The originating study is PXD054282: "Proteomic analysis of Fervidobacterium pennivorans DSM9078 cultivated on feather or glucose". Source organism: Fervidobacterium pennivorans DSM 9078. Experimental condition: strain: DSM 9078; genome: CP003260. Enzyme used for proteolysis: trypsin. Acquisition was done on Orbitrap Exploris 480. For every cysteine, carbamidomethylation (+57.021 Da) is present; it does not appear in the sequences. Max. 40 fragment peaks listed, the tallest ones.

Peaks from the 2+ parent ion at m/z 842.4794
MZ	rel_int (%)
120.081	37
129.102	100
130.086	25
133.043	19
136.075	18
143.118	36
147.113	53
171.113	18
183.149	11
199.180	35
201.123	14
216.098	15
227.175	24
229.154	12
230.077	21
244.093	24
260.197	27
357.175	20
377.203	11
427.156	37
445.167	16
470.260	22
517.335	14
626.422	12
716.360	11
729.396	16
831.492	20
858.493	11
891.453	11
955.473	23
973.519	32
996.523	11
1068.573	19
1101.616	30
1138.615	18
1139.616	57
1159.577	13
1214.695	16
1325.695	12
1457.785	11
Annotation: 147.113 y1; 260.197 y2; 858.493 y7; 973.519 y8; 1101.616 y9; 1214.695 y10; 1457.785 y12; 729.396 y12^2; 227.175 b2; 470.260 b4; 1325.695 b11; 129.102 y1-H2O; 130.086 y1-NH3; 199.180 a2; 357.175 LNE internal
Candidate sequences: {"LLNELKDIEQEVIK": "99%"}
Modifications: none; Calculated monoisotopic mass: 1682.9455 Da; Source protein: Rad50/SbcC-type AAA domain-containing protein (Ferpe_1043, H9UCA7); Location: 483-496; Protein's organism: Fervidobacterium pennivorans; Stretches of unproven order: N3-E4, I8-E11